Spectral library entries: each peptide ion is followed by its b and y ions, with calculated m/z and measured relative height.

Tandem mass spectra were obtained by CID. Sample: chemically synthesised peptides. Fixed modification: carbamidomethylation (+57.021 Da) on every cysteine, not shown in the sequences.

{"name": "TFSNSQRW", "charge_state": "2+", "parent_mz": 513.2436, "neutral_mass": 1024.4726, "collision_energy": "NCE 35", "mass_to_charge": [205.097,249.123,336.155,361.198,389.186,411.199,450.198,462.720,489.257,537.230,576.289,665.289,690.332,777.364,821.390], "y": [70,320,40,100,30,40,30,40,90,20,120,20,110,999,130], "assignment": ["y1","b2","b3","y2","y6++","b7++","b4","y7++","y3","b5","y4","b6","y5","y6","b7"]}

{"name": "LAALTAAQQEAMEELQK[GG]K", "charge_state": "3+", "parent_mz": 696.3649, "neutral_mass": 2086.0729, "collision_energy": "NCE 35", "mass_to_charge": [256.166,369.250,389.251,470.297,510.263,517.309,541.334,545.782,610.303,612.372,630.393,674.332,738.362,740.430,759.436,773.880,809.399,859.923,868.489,888.479,916.465,951.983,970.991,987.502,1068.568,1090.556], "y": [120,110,20,60,30,30,80,10,30,50,60,70,110,30,20,589,420,999,10,30,569,549,10,70,10,20], "assignment": ["b3","b4","y2","b5","y7++","y3","b6","y8++","y9++","b7","y4","y10++","y11++","b8","y5","y12++","y13++","y14++","b9","y6","y15++","y16++","b17++","y17++","b11","y8"]}

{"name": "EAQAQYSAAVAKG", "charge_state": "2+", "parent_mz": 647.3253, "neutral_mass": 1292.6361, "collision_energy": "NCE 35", "mass_to_charge": [201.087,204.134,275.171,302.177,329.146,374.240,383.708,400.183,445.277,447.738,483.256,516.314,528.241,547.285,603.346,609.809,691.305,766.409,778.337,849.374,894.468,920.411,965.505,1019.479,1090.516,1093.564,1164.601], "y": [25,99,358,25,86,308,62,136,197,49,86,345,296,382,752,999,173,728,99,86,345,210,419,333,308,62,37], "assignment": ["b2","y2","y3","y7++","b3","y4","y8++","b4","y5","y9++","y10++","y6","b5","y11++","y7","b12++","b6","y8","b7","b8","y9","b9","y10","b10","b11","y11","y12"]}

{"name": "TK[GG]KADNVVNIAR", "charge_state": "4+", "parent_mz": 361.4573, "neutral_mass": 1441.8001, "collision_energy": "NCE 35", "mass_to_charge": [175.119,180.124,220.122,237.145,246.156,286.679,291.159,324.182,344.193,386.701,393.235,399.891,436.235,472.288,473.283,486.267,542.791,543.325], "y": [40,10,20,60,160,10,20,220,20,60,20,40,999,10,400,190,200,120], "assignment": ["y1","y3++","b5+++","y4++","y2","y5++","b7+++","b8+++","b2","b6++","y7++","b10+++","b7++","b3","y4","y9++","b9++","b4"]}